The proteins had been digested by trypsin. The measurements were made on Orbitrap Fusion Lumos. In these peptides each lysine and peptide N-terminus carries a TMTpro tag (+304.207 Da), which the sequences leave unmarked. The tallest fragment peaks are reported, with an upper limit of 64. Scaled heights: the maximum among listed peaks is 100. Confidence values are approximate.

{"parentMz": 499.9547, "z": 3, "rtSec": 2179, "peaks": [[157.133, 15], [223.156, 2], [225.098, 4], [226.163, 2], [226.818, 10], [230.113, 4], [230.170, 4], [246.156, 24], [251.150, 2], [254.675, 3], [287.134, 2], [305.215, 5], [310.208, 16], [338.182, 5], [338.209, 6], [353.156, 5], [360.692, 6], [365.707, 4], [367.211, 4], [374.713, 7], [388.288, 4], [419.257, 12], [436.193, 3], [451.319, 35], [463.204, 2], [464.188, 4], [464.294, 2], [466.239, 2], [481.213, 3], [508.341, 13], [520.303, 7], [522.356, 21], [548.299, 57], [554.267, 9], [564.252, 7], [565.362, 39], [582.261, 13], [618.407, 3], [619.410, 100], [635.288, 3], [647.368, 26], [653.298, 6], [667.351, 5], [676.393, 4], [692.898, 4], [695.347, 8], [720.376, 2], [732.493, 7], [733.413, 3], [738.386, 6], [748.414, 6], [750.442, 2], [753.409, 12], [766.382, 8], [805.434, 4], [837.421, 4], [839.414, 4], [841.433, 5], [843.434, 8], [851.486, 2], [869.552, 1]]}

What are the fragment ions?
y1 = 451.319; y1++ = 226.163; y2 = 508.341; y2++ = 254.675; y3 = 565.362; y5 = 750.442; y6 = 851.486; b1 = 419.257; b2 = 548.299; b3 = 647.368; b4 = 748.414; b5 = 805.434; y4-NH3 = 676.393; y5-NH3 = 733.413; y5-NH3++ = 367.211; a2 = 520.303; TGQ internal = 287.134; cleaved tag = 305.215

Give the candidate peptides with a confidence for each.
NEVTGQGGK
Confidence: near certain
Competing matches: none in contention

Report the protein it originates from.
Uncharacterized protein (Bd0149, Q6MRD8), residues 458 to 466.

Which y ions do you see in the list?
y1, y2, y3, y5 and y6.

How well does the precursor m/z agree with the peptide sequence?
Computed m/z 499.9554, giving -1.4 ppm error.

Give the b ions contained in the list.
b1, b2, b3, b4 and b5.